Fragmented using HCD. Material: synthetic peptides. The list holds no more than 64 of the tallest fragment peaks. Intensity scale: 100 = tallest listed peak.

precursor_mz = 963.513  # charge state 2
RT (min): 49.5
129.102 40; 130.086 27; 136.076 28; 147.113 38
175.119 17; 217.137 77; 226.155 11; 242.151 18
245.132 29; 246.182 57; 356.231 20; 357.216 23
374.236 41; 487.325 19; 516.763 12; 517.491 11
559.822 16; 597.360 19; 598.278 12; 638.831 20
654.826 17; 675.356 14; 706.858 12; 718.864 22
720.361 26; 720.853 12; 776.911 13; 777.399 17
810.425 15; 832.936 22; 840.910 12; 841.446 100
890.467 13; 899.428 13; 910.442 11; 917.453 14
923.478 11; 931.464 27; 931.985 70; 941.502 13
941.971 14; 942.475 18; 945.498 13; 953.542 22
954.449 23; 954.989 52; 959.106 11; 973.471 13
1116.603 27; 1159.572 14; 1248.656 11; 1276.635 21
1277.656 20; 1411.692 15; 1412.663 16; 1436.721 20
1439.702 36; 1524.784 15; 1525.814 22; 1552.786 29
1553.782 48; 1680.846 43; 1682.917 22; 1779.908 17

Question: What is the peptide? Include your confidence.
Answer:
1. MIPVRGLWYC(cam)YLQVK, probability 99%

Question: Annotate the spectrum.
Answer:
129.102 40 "y(1)-H2O"; 130.086 27 "y(1)-NH3"; 136.076 28 "imm(Y)"; 147.113 38 "y(1)"
175.119 17 "?"; 217.137 77 "a(2)"; 226.155 11 "?"; 242.151 18 "int LQ"
245.132 29 "b(2)"; 246.182 57 "y(2)"; 356.231 20 "y(3)-H2O"; 357.216 23 "y(3)-NH3"
374.236 41 "y(3)"; 487.325 19 "y(4)"; 516.763 12 "?"; 517.491 11 "?"
559.822 16 "?"; 597.360 19 "b(5)"; 598.278 12 "?"; 638.831 20 "b(10)++"
654.826 17 "?"; 675.356 14 "?"; 706.858 12 "?"; 718.864 22 "?"
720.361 26 "b(11)++"; 720.853 12 "?"; 776.911 13 "?"; 777.399 17 "?"
810.425 15 "y(6)"; 832.936 22 "y(13)-NH3++"; 840.910 12 "?"; 841.446 100 "y(13)++"
890.467 13 "b(14)++"; 899.428 13 "?"; 910.442 11 "?"; 917.453 14 "?"
923.478 11 "?"; 931.464 27 "?"; 931.985 70 "?"; 941.502 13 "?"
941.971 14 "?"; 942.475 18 "?"; 945.498 13 "?"; 953.542 22 "b(8)"
954.449 23 "?"; 954.989 52 "prec-NH3++"; 959.106 11 "?"; 973.471 13 "y(7)"
1116.603 27 "b(9)"; 1159.572 14 "y(8)"; 1248.656 11 "?"; 1276.635 21 "b(10)"
1277.656 20 "?"; 1411.692 15 "?"; 1412.663 16 "?"; 1436.721 20 "?"
1439.702 36 "b(11)"; 1524.784 15 "a(12)"; 1525.814 22 "?"; 1552.786 29 "b(12)"
1553.782 48 "b(12) isotope"; 1680.846 43 "b(13)"; 1682.917 22 "?"; 1779.908 17 "b(14)"

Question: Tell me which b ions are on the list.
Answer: b2, b5, b8, b9, b10, b11, b12, b13 and b14.